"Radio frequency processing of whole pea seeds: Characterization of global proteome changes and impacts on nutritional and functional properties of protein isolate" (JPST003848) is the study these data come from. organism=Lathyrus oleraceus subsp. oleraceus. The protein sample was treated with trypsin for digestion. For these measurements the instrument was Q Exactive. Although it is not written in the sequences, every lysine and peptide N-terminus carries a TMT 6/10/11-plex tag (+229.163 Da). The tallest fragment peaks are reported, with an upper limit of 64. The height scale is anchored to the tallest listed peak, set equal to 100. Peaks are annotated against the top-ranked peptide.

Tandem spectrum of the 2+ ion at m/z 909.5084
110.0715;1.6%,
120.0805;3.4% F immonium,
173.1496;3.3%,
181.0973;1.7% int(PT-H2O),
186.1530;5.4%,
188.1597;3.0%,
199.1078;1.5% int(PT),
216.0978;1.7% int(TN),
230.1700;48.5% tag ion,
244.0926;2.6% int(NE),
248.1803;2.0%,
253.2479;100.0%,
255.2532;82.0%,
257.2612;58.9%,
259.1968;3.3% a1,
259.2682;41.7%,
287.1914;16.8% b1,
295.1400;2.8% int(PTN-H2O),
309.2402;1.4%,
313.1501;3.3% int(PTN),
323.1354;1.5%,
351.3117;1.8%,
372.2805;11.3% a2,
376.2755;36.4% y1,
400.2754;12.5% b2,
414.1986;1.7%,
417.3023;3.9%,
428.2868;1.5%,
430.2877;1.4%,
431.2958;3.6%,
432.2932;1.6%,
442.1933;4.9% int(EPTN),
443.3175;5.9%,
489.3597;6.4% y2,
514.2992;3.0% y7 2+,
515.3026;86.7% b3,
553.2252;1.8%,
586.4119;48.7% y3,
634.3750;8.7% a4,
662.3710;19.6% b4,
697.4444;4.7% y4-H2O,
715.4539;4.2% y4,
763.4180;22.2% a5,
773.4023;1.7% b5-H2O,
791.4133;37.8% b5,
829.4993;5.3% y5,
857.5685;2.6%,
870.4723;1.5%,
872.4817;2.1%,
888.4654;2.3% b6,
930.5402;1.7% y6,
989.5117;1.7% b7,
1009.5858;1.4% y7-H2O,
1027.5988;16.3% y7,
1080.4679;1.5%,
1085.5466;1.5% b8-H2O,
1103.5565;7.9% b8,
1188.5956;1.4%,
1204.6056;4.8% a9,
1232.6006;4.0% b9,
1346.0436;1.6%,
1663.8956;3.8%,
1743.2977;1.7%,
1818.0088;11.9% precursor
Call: GLDFEPTNEPLK
Confidence: 99%
Modified residues: only the fixed ones | Formula: C77[13C]8H134N16[15N]2O25 | Calculated monoisotopic mass: 1816.9977 Da | Precursor error: +2.5 ppm | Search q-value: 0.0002 | Source protein: Hsp70-Hsp90 organizing protein 2 (KIW84_025240, A0A9D4YIN8) | Position in protein: 96-107 | Species: Pisum sativum | Neutral mass: 1817.002 Da